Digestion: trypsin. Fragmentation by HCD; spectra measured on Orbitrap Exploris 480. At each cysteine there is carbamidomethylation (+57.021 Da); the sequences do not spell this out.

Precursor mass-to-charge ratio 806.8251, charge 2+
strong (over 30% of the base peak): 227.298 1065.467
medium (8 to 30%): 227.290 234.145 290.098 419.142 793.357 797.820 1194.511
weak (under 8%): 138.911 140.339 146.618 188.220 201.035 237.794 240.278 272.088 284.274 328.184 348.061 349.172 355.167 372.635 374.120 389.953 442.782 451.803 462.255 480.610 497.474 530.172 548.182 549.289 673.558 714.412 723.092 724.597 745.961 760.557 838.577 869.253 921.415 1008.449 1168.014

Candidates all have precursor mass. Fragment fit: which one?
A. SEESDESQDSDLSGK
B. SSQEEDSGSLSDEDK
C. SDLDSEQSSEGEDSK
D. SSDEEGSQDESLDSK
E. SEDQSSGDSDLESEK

Best fit: D
Compare the matched b and y ions: 2 for A, 1 for B, 2 for C, 12 for D and 0 for E.

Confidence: firm
Labelled peaks:
- 234.15: y(2)
- 272.09: b(3)-H2O
- 290.10: b(3)
- 349.17: y(3)
- 374.12: internal-DEE
- 419.14: b(4)
- 462.26: y(4)
- 530.17: b(5)-H2O
- 548.18: b(5)
- 549.29: y(5)
- 793.36: y(7)
- 797.82: precursor-H2O++
- 921.42: y(8)
- 1008.45: y(9)
- 1065.47: y(10)
- 1194.51: y(11)